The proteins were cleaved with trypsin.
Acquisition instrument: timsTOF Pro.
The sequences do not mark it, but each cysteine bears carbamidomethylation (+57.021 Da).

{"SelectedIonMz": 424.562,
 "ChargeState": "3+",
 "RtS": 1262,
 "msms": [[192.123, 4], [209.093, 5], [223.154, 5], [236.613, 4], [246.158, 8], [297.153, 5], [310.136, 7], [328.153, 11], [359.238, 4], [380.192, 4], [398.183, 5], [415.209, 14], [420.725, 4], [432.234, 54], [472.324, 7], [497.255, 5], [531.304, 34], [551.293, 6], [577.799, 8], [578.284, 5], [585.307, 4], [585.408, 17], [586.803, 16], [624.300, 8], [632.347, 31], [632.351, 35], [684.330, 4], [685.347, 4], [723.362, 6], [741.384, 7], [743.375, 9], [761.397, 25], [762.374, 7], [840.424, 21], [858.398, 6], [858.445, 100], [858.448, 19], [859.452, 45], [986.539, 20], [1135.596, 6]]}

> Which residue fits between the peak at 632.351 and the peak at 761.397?
They sit 129.046 apart, and that matches glutamate (E) (residue mass 129.043).

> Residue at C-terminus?
Arginine (R).

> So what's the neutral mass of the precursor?
The value is 1270.664 Da, the product of (m/z − 1.00728) and 3.

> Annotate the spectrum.
246.158 [y2+] | 432.234 [y3+] | 531.304 [y4+] | 632.351 [y5+] | 761.397 [y6+] | 858.445 [y7+] | 986.539 [y8+] | 551.293 [y9++] | 586.803 [y10++] | 741.384 [b7+] | 420.725 [b8++] | 415.209 [y3-NH3+] | 743.375 [y6-H2O+] | 840.424 [y7-H2O+] | 577.799 [y10-H2O++] | 578.284 [y10-NH3++] | 723.362 [b7-H2O+] | 859.452 [y7+ isotope]

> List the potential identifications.
VADKPETVWAR [0.99]

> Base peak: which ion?
m/z 858.445 represents y7+, namely the last 7 residues (PETVWAR), charge 1+.

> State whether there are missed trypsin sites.
The peptide contains none.

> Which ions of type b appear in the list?
b7 and b8.

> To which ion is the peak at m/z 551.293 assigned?
m/z 551.293 represents y9++, namely the last 9 residues (DKPETVWAR), charge 2+.